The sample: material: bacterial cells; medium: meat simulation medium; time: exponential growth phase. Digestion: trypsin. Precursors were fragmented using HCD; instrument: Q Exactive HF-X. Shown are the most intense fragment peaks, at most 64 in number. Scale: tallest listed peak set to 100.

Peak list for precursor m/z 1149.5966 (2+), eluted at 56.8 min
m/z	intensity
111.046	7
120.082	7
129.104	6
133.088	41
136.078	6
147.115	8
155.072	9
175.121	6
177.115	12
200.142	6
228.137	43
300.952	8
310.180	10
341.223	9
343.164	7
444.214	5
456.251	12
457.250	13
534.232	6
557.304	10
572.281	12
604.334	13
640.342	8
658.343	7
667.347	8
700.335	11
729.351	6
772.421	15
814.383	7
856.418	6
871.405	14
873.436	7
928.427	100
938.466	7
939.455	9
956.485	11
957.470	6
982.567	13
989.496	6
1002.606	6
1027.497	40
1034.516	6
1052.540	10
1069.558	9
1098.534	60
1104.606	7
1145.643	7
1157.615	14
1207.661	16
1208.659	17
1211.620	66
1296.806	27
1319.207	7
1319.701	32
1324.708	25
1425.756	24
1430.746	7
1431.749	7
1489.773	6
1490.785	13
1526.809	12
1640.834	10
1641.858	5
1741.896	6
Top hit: LNLDTTNTTILAVGGNGADFYK, almost certain, 99%
Molecular formula: C101H160N26O35
Monoisotopic mass: 2297.1539 Da
Share of listed intensity explained: 62%
Cleavages seen: 19 of 21
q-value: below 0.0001
Measured neutral mass: 2297.179 Da
Order not shown by the fragments: L1-N2, G17-A18
Fragment matches:
y1+ 147.115
y2+ 310.180
y3+ 457.250
y4+ 572.281
y6+ 700.335
y7+ 814.383
y8+ 871.405
y9+ 928.427
y10+ 1027.497
y11+ 1098.534
y12+ 1211.620
y13+ 1324.708
y14+ 1425.756
y15+ 1526.809
y16+ 1640.834
y17+ 1741.896
b2+ 228.137
b3+ 341.223
b4+ 456.251
b5+ 557.304
b6+ 658.343
b8+ 873.436
y1-H2O+ 129.104
b6-H2O+ 640.342
b8-NH3+ 856.418
b9-H2O+ 956.485
b9-NH3+ 957.470
b10-H2O+ 1069.558
a2+ 200.142
internal NLD 343.164
internal NLDT 444.214
Imm-F 120.082
Imm-Y 136.078